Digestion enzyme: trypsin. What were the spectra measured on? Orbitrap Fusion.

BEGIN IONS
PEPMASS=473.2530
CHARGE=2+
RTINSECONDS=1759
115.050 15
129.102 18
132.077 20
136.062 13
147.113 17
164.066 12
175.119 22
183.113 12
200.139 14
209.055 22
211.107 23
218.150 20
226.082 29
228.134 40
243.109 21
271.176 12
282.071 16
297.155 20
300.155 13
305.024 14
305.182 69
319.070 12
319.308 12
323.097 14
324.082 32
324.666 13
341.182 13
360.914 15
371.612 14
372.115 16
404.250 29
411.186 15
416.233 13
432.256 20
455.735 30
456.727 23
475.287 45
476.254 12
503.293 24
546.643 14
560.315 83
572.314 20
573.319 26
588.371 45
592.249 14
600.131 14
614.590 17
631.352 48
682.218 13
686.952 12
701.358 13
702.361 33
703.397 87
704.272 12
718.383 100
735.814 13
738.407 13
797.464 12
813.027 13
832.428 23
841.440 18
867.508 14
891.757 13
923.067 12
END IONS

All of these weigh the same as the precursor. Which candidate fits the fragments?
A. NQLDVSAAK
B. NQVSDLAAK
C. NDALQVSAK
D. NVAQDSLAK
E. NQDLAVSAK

(E)
Matches (b and y ions) = 6 for A, 5 for B, 5 for C, 3 for D and 9 for E.

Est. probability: 99%
Fragment annotation: 129.102 is y1-18; 147.113 is y1; 200.139 is y2-18; 218.150 is y2; 226.082 is b2-17; 243.109 is b2; 300.155 is DLA internal; 305.182 is y3; 404.250 is y4; 416.233 is y8(2+); 475.287 is y5; 588.371 is y6; 703.397 is y7